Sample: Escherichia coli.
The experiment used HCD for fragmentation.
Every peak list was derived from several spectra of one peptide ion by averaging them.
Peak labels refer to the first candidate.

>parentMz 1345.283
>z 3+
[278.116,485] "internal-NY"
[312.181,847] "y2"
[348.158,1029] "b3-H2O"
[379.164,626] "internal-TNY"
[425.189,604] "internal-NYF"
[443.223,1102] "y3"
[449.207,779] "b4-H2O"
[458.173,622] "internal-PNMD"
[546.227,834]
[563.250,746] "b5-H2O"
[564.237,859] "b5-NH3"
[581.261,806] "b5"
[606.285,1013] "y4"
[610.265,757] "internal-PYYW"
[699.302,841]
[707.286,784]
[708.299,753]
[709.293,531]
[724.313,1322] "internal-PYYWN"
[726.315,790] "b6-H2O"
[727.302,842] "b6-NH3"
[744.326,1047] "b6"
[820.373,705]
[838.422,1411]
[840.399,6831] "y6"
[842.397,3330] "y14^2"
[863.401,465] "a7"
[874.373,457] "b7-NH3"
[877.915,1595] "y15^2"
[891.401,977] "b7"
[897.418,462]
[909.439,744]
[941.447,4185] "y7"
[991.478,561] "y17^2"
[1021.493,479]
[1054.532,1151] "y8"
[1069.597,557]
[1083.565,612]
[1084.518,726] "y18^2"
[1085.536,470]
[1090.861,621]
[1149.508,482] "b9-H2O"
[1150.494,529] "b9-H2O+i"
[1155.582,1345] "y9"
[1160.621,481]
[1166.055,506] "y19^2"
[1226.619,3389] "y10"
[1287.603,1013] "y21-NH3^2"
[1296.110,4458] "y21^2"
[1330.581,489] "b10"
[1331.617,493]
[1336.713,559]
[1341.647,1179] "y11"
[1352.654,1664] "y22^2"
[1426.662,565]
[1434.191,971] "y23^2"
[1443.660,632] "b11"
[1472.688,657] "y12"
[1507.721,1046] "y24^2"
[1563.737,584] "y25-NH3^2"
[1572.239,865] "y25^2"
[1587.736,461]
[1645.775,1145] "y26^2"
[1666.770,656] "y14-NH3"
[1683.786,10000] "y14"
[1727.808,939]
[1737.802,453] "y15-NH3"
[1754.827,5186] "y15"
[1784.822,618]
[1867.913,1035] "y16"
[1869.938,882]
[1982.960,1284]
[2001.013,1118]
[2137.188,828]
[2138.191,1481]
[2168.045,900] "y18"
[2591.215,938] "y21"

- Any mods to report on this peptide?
  Modifications to report: none.

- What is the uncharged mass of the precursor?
  Multiplying (m/z − 1.00728) by 3 gives a neutral mass of 4032.827 Da.

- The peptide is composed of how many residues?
  Residues: 32.

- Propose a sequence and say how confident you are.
  YTTTNYFEFYLPYYWNIAPNMDATITPHYMHR (confident, 99%)

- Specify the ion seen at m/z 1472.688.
  The ion at m/z 1472.688 is y12, corresponding to the last 12 residues (MDATITPHYMHR), charge 1+.